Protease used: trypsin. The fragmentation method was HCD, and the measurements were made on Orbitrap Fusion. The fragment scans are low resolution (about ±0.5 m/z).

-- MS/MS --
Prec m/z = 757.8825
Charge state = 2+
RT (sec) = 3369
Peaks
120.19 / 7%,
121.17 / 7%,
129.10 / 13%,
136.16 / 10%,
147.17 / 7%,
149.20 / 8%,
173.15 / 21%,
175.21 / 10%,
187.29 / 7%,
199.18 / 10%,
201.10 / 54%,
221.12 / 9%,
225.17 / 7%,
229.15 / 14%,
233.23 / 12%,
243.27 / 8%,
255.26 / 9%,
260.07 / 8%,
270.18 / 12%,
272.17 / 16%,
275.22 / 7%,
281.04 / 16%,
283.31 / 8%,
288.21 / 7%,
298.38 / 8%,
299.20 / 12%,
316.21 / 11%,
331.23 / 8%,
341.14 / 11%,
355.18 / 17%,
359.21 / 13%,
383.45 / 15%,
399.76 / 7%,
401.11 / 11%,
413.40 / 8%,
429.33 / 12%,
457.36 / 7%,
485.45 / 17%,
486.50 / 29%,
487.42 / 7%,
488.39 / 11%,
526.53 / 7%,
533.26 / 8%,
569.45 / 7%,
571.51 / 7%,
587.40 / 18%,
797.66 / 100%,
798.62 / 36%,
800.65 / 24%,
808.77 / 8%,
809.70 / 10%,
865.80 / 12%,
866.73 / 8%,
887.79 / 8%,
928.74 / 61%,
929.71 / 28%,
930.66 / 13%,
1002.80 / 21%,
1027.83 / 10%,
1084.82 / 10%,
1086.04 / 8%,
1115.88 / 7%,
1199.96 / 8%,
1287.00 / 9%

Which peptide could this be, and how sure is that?
DLSDGVMPVDTLPR
Match confidence: confident

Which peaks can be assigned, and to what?
ion	m/z
y7	797.66
y8	928.74
a2	201.10
y7 M+1	798.62
y4	486.50
y8 M+1	929.71
b6	587.40
y2	272.17
b2	229.15
b5	488.39
b3	316.21
y10	1084.82
y1	175.21
y9	1027.83
y12	1287.00
y2-NH3	255.26
b3-H2O	298.38
b4-H2O	413.40
y11	1199.96
a3	288.21
b6-H2O	569.45
y4 M+1	487.42